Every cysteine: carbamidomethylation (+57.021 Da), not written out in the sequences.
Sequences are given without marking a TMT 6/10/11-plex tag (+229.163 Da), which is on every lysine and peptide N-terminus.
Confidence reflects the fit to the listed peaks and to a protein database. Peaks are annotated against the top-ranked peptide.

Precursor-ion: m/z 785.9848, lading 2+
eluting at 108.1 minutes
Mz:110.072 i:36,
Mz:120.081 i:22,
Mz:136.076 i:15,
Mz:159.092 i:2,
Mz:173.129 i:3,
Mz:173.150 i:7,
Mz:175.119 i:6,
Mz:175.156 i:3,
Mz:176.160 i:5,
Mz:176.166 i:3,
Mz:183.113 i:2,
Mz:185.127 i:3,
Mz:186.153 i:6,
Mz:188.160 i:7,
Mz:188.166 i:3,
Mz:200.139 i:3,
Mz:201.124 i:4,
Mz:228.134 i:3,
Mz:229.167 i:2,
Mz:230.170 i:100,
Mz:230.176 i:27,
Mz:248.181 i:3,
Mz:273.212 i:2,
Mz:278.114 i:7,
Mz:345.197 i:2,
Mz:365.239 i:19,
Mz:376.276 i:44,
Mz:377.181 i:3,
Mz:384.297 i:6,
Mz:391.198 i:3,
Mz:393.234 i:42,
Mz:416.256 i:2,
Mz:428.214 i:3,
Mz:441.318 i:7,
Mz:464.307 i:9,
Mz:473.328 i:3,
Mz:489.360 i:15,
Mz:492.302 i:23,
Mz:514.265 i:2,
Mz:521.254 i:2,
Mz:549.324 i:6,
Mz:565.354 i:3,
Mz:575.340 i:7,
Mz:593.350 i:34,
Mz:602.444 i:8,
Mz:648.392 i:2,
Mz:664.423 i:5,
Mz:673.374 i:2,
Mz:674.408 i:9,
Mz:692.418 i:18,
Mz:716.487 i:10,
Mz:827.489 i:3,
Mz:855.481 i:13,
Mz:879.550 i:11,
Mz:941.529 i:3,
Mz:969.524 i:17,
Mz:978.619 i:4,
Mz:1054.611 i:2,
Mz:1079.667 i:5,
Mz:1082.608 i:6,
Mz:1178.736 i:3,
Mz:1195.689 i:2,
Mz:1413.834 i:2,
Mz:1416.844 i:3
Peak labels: 376.276 -> y1; 489.360 -> y2; 602.444 -> y3; 716.487 -> y4; 879.550 -> y5; 978.619 -> y6; 1079.667 -> y7; 1178.736 -> y8; 393.234 -> b1; 492.302 -> b2; 593.350 -> b3; 692.418 -> b4; 855.481 -> b5; 969.524 -> b6; 1082.608 -> b7; 1195.689 -> b8; 575.340 -> b3-H2O; 674.408 -> b4-H2O; 365.239 -> a1; 464.307 -> a2; 565.354 -> a3; 664.423 -> a4; 827.489 -> a5; 941.529 -> a6; 1054.611 -> a7; 173.129 -> internal-VT-CO; 183.113 -> internal-VT-H2O; 200.139 -> internal-NL-CO; 201.124 -> internal-VT; 228.134 -> internal-NL; 278.114 -> internal-YN; 377.181 -> internal-VYN; 391.198 -> internal-YNL; 136.076 -> Imm-Y; 230.170 -> tag ion
Shortlist:
- YVTVYNLIK (0.99)
Elemental formula: C70[13C]8H125N13[15N]2O18; Error: +0.9 ppm; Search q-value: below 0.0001; Taxon: Homo sapiens; Precursor neutral mass: 1569.955 Da; Order taken from the database: none

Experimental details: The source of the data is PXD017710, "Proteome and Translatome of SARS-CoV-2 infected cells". Species: Homo sapiens. Digestion was done with trypsin. Fragment spectra were generated by HCD and measured on Q Exactive HF.